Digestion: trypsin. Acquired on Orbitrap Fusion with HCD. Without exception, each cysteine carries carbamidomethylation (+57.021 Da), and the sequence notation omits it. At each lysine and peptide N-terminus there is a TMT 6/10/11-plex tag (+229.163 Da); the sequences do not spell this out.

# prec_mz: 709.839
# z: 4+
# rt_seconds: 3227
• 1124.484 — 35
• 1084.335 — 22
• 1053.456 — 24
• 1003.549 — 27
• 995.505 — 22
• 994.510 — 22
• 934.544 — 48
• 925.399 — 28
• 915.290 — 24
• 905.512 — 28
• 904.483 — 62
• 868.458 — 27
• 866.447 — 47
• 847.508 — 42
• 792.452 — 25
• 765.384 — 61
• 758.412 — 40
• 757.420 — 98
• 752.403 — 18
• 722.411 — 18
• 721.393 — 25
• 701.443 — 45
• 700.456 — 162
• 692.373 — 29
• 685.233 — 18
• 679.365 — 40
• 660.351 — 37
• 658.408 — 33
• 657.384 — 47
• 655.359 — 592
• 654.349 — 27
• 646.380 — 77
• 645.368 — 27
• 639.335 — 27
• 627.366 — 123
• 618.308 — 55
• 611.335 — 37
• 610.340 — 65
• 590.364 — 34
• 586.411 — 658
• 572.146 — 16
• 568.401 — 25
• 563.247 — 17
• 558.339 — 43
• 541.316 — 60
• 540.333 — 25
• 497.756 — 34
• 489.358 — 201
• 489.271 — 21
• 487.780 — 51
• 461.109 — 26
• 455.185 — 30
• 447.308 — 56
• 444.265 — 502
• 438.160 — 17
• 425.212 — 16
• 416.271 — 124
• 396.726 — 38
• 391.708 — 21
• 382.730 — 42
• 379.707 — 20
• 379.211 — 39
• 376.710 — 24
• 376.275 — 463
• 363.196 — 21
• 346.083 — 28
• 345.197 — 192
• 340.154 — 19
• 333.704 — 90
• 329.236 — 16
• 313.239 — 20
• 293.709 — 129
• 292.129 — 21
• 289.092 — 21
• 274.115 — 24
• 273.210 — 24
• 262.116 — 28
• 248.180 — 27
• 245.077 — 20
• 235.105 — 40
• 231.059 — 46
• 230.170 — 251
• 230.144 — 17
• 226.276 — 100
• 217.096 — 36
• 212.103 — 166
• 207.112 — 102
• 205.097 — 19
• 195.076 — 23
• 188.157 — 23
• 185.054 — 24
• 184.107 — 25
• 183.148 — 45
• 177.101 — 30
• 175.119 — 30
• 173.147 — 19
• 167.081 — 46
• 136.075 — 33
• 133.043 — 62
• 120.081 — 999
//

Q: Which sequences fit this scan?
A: DVPNPNQDDDDDEGFSFNPLK
Confidence in the match: 99%

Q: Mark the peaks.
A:
imm F	120.081
internal GF-28	177.101
internal PN-28	184.107
internal GF	205.097
internal FS-28	207.112
internal PN	212.103
internal FS-18	217.096
tag ion	230.170
internal DD	231.059
internal FS	235.105
internal DE	245.077
internal FN	262.116
internal GFS	292.129
y3(2+)	293.709
b1	345.197
y1	376.275
a2	416.271
b2	444.265
internal PNQD	455.185
y2	489.358
b3	541.316
y3-18	568.401
y3	586.411
a4	627.366
b4	655.359
y4	700.456
b5	752.403
b6	866.447
y6	934.544
b7	994.510
b7 isotope	995.505